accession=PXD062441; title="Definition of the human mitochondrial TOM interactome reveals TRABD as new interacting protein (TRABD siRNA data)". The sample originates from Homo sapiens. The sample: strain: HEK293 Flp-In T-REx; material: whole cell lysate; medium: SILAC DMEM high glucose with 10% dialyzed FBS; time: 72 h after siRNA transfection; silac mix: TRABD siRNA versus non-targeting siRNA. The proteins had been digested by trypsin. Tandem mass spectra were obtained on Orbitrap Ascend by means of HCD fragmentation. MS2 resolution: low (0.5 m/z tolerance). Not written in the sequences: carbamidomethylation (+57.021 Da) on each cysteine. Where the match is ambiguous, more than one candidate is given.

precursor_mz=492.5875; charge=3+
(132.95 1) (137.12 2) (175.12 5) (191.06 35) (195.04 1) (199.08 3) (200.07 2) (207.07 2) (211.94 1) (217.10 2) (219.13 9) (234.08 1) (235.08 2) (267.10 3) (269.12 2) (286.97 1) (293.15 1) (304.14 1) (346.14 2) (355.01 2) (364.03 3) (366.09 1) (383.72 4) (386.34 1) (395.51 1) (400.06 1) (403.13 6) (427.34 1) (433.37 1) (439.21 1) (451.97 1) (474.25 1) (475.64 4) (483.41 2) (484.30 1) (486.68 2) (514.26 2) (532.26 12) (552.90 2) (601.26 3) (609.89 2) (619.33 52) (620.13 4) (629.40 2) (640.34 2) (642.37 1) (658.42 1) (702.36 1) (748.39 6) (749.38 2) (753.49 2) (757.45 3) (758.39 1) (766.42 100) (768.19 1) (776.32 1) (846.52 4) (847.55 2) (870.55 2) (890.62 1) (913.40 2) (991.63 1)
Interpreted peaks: b9++ = 532.26; b8++ = 475.64; y7 = 753.49; y4++ = 207.07; y6 = 640.34; p-H2O+++ = 486.68
Peptide: CPNLTHLNLSGNK[Label:13C(6)15N(2)] (fairly high)
Calculated monoisotopic mass: 1474.7442 Da | Share of listed intensity explained: 8% | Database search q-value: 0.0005 | Organism: Homo sapiens | Stretches of unproven order: C1-H6, S10-K13